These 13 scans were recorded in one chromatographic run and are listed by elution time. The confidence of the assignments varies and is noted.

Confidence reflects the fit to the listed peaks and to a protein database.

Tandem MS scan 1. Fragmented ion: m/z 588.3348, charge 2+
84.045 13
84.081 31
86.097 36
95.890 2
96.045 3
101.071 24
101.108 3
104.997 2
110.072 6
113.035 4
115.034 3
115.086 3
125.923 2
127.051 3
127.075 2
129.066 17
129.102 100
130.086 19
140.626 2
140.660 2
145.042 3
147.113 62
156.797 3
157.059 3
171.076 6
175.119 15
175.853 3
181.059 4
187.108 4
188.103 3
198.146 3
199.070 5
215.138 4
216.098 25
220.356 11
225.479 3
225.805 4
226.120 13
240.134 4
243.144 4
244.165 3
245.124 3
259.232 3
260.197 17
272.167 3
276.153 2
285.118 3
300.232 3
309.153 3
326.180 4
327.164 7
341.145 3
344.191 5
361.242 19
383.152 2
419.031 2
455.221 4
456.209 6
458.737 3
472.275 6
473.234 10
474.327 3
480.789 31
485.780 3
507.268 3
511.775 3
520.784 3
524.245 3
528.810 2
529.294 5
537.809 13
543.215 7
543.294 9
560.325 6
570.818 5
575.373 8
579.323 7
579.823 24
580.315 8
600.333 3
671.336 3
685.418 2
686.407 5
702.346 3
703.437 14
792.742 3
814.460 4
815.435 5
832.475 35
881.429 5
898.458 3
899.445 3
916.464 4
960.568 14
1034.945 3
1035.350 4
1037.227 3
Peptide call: not identified

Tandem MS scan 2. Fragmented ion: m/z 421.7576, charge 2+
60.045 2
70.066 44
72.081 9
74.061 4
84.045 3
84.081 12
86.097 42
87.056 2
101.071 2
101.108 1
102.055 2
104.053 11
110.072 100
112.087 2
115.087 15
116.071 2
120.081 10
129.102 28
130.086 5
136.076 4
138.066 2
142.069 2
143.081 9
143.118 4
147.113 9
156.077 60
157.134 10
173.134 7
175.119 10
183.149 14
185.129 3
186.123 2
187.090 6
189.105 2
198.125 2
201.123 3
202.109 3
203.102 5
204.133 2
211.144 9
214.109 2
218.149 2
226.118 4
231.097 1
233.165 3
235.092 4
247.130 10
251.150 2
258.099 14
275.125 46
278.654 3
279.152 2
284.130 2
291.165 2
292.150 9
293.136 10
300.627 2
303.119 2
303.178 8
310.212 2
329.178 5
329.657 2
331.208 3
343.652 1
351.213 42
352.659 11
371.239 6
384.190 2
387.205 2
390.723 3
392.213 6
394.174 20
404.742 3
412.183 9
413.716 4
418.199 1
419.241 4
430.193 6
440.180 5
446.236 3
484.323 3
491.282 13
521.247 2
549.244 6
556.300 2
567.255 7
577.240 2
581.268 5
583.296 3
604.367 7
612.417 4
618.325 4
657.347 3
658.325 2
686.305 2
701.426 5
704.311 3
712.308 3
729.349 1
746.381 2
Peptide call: unidentified

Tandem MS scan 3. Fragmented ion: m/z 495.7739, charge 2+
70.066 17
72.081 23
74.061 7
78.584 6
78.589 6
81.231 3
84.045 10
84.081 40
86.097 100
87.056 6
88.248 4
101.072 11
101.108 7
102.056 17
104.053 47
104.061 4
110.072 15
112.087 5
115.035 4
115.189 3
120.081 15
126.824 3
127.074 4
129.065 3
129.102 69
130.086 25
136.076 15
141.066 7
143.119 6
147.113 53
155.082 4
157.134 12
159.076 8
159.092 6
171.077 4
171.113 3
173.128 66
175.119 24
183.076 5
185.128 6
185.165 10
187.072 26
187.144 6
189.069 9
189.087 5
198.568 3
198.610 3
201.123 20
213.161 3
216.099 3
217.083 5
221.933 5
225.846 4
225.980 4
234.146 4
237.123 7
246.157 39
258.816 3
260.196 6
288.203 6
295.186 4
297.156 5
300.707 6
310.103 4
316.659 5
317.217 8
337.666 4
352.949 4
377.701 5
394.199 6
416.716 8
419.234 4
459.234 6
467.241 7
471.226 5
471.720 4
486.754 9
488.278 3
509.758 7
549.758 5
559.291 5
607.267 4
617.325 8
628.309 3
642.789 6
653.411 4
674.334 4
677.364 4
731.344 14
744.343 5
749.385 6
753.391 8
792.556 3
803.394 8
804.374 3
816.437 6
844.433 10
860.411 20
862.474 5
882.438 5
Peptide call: no confident match

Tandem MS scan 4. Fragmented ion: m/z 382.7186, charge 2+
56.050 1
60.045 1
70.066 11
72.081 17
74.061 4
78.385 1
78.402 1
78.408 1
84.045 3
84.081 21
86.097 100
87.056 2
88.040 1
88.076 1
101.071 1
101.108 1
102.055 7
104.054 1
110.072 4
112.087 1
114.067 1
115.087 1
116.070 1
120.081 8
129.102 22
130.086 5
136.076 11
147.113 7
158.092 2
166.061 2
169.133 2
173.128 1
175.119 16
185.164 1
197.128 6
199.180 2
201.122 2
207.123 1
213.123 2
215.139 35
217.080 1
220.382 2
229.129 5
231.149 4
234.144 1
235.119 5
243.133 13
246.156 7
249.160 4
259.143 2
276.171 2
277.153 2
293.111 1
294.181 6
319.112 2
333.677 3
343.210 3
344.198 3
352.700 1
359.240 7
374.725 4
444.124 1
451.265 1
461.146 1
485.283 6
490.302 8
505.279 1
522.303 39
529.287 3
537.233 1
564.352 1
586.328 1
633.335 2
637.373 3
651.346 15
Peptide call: unassigned

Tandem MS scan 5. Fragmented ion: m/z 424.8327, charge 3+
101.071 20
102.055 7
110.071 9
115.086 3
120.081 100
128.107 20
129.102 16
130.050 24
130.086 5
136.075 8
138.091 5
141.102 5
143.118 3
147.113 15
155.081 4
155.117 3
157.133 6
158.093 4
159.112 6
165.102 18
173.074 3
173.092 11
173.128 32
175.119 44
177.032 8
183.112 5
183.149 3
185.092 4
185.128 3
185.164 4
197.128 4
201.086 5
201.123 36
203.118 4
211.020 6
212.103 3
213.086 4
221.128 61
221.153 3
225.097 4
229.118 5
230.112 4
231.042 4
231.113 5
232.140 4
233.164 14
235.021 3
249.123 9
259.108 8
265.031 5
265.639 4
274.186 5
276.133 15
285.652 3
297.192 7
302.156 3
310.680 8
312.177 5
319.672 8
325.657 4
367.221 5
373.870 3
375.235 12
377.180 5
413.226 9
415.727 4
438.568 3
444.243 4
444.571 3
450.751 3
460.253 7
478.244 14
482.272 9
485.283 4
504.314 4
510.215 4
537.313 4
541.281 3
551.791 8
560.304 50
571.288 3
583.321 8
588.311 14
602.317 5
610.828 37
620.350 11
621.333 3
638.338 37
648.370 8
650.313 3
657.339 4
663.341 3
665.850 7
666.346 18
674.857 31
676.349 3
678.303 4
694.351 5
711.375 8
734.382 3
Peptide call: no reliable match

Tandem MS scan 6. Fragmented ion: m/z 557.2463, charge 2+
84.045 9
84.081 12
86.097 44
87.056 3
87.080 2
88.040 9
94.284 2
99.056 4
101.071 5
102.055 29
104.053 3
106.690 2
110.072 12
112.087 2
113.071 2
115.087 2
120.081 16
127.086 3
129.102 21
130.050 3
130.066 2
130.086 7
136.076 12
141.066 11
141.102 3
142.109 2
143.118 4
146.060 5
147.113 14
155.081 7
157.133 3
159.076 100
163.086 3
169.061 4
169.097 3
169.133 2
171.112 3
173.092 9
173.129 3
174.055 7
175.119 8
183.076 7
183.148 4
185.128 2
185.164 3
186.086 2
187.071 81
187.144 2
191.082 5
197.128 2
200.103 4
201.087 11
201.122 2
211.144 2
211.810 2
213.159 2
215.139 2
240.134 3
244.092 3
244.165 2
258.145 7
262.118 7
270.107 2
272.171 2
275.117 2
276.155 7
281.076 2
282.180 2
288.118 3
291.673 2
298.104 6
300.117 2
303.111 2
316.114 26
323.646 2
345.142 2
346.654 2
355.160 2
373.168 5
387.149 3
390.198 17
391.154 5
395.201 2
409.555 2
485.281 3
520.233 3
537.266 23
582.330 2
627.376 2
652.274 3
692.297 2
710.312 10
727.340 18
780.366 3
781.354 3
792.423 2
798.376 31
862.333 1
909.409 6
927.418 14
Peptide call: not identified

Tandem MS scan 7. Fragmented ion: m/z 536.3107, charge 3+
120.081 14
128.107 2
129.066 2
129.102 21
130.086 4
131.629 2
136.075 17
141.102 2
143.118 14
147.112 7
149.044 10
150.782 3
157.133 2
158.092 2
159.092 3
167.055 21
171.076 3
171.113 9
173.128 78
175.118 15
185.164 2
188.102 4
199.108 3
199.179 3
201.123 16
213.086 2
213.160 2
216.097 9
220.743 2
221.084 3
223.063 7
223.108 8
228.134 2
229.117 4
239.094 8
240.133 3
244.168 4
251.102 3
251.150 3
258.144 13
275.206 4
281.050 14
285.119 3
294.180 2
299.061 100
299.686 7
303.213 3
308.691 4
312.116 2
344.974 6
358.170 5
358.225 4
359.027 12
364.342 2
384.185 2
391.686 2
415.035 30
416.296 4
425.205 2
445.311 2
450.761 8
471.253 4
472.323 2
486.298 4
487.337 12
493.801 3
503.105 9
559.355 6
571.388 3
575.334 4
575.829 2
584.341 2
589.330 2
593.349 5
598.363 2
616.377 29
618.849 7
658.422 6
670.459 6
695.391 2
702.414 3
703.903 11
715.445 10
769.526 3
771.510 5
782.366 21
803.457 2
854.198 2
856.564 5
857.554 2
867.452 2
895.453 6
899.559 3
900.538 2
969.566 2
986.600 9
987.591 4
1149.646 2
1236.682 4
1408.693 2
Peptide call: none found

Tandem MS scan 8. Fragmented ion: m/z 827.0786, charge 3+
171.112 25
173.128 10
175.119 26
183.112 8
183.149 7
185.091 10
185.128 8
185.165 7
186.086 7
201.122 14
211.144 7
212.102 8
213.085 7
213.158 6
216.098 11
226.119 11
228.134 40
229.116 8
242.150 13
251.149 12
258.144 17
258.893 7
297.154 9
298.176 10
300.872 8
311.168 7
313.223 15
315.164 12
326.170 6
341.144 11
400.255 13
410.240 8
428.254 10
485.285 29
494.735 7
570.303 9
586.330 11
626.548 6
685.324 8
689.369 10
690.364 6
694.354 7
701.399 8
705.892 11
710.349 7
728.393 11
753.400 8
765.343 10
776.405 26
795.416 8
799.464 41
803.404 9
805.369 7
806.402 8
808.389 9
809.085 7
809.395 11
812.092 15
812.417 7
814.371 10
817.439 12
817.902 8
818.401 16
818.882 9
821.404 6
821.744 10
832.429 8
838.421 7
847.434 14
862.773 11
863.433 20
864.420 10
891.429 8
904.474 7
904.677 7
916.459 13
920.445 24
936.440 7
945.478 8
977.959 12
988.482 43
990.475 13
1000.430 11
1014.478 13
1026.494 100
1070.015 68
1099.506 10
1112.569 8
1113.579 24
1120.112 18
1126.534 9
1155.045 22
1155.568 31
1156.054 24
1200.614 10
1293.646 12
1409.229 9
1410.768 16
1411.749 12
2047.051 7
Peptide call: unknown

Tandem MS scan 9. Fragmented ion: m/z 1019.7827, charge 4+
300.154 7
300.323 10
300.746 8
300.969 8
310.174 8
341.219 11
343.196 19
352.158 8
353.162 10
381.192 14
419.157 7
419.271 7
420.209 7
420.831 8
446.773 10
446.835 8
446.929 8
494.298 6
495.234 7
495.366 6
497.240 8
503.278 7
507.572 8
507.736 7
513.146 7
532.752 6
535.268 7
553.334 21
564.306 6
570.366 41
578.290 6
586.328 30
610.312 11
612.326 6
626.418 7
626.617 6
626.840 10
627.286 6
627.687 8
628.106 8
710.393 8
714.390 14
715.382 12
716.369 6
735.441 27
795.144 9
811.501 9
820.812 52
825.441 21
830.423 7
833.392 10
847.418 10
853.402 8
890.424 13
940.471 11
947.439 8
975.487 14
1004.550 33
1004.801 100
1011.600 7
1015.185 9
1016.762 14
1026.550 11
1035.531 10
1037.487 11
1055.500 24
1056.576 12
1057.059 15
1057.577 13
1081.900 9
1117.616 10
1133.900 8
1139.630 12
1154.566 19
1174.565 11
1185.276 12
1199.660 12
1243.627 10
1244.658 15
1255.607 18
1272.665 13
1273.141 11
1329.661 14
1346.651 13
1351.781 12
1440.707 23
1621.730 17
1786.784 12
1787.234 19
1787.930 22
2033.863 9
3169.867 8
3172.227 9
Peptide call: no confident match

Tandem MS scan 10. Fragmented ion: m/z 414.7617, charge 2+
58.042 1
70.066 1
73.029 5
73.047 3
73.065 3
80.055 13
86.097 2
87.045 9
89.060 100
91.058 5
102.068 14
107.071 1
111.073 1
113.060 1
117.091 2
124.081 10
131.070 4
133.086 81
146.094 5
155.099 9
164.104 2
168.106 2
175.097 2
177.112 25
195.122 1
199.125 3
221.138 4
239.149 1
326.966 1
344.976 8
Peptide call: none found

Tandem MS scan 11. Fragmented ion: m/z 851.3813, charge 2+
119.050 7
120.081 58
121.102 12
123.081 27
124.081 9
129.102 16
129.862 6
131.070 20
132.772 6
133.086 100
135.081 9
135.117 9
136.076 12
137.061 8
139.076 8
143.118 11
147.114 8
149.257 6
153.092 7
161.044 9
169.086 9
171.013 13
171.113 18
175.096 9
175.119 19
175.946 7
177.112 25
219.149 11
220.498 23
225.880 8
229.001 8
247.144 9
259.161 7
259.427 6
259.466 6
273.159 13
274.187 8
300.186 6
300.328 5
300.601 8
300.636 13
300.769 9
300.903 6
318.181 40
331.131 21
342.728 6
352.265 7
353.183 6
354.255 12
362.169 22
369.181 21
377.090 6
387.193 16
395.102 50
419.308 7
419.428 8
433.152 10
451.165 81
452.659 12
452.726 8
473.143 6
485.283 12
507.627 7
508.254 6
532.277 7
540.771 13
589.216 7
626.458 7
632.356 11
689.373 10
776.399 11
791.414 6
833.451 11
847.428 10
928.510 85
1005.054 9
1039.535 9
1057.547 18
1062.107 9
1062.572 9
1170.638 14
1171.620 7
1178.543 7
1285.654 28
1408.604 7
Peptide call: unassigned

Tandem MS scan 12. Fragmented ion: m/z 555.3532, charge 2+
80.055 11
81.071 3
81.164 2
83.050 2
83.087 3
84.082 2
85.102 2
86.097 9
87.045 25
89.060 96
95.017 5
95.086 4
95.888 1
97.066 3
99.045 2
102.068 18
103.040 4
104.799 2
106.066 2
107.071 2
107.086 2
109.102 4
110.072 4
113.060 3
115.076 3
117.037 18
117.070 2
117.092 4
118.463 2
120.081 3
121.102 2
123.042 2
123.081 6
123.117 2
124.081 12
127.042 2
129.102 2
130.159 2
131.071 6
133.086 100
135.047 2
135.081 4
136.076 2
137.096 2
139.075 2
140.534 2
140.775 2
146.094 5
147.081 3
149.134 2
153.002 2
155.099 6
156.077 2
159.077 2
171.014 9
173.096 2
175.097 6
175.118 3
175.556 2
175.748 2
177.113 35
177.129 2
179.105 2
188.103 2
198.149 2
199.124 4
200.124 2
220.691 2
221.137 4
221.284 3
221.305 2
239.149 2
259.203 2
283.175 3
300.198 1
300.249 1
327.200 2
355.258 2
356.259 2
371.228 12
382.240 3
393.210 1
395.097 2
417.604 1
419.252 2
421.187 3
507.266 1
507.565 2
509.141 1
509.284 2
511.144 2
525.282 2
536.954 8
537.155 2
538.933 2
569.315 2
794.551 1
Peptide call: no confident match

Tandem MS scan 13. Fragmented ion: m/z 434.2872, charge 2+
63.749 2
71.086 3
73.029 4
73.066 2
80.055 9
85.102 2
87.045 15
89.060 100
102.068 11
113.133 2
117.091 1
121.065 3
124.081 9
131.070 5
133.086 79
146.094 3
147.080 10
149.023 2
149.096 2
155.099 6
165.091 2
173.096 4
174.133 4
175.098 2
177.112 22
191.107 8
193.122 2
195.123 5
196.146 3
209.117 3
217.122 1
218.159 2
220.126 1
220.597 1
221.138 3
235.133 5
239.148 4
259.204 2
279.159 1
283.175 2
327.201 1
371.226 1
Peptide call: no confident match

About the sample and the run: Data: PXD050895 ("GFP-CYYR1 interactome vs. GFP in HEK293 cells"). The sample was sourced from Homo sapiens. The study asks which proteins interact with the previously uncharacterised protein CYYR1. HEK293 cells were transfected with GFP-CYYR1 or GFP alone, and lysates were purified on GFP-Trap resin and compared by label-free quantitative proteomics, with five biological replicates per condition. Conditions of this sample: strain: HEK293; material: cell lysate; extract: GFP-Trap affinity pull-down. Digestion: trypsin. Instrument: Q Exactive HF-X, HCD.